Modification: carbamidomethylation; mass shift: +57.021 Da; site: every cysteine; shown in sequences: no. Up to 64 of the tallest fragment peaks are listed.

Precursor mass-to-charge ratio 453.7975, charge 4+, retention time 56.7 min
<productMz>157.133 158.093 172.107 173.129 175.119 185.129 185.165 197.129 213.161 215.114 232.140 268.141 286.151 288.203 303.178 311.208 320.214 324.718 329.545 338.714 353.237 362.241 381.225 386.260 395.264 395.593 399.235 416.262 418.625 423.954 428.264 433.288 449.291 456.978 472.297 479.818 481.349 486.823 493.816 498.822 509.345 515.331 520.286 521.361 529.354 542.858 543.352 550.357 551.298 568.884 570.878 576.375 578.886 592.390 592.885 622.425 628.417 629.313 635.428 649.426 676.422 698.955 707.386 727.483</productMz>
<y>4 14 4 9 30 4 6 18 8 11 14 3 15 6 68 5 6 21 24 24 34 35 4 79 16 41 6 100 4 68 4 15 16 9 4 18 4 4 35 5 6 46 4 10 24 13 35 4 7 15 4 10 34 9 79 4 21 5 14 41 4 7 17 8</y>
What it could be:
  (me2)-GK(me2)FMK(me2)PGK(me2)VVLVLAGR 90%
Modified residues: dimethylation on the N-terminus, dimethylation on K2, dimethylation on K5 and dimethylation on K8; Molecular formula: C87H154N22O17S; Monoisotopic mass: 1811.1583 Da; Precursor error: +1.4 ppm; Bond coverage: 10 of 15; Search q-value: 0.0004; Protein match: Large ribosomal subunit protein eL27 (Rpl27, P61358); Neutral mass: 1811.161 Da; Residues whose order the peaks leave open: K2-K5, P6-K8
Peaks accounted for: y1 175.119, y2 232.140, y3 303.178, y4 416.262, y5 515.331, y6 628.417, y7 727.483, y11++ 568.884, y15+++ 576.375, b5 676.422, b5++ 338.714, b8++ 493.816, b8+++ 329.545, b9++ 543.352, b10++ 592.885, b10+++ 395.593, b11++ 649.426, b11+++ 433.288, b12++ 698.955, y1-NH3 158.093, y2-NH3 215.114, y3-NH3 286.151, y4-NH3 399.235, precursor-H2O++++ 449.291, internal LA-CO 157.133, internal LA 185.129, internal VL-CO 185.165, internal VL 213.161, internal K(me2)PG 311.208, internal PGK(me2)VV 509.345, internal PGK(me2)VVL 622.425

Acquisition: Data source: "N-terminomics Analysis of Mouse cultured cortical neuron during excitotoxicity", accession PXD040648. The specimen is from Mus musculus. Sample conditions: strain: C57BL/6; material: primary cortical neurons (embryonic, 7 days in vitro); medium: neurobasal medium with B27; extract: N-terminal peptide enrichment (TAILS); fraction: fraction 2. Digest: trypsin. Fragmentation by HCD; spectra measured on LTQ Orbitrap.